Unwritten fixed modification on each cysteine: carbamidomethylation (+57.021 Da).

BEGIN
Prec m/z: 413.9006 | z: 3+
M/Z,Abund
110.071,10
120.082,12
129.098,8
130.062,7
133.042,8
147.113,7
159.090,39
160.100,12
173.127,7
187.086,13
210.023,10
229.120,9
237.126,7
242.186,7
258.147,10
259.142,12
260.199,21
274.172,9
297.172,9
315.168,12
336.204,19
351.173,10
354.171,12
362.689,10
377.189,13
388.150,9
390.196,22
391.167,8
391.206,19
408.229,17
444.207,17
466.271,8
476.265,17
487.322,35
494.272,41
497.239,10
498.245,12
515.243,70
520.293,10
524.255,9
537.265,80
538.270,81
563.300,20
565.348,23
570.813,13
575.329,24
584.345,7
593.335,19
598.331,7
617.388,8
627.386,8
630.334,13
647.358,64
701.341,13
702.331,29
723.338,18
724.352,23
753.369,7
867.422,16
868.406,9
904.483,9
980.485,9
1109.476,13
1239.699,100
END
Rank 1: VVHASVCNILK [very strong]
Modified residues: only the fixed ones; Precursor mass error: -0.4 ppm; Backbone bonds with an ion: 8 of 10; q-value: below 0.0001; Neutral mass: 1238.680 Da
Assigned peaks:
110.071,imm(H)
133.042,imm(C(cam))
147.113,y1
242.186,y2-H2O
258.147,int ASV
260.199,y2
297.172,b6 2+
336.204,b3
377.189,b7 2+
408.229,parent-NH3 3+
476.265,b5-H2O
487.322,y4
494.272,b5
565.348,a6
570.813,y10 2+
575.329,b6-H2O
593.335,b6
630.334,y5-NH3
647.358,y5
753.369,b7
867.422,b8
904.483,y8
980.485,b9

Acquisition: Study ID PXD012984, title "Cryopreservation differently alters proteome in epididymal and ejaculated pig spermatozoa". Source organism: Sus scrofa domesticus. The protease here was trypsin. Instrument = TripleTOF 5600.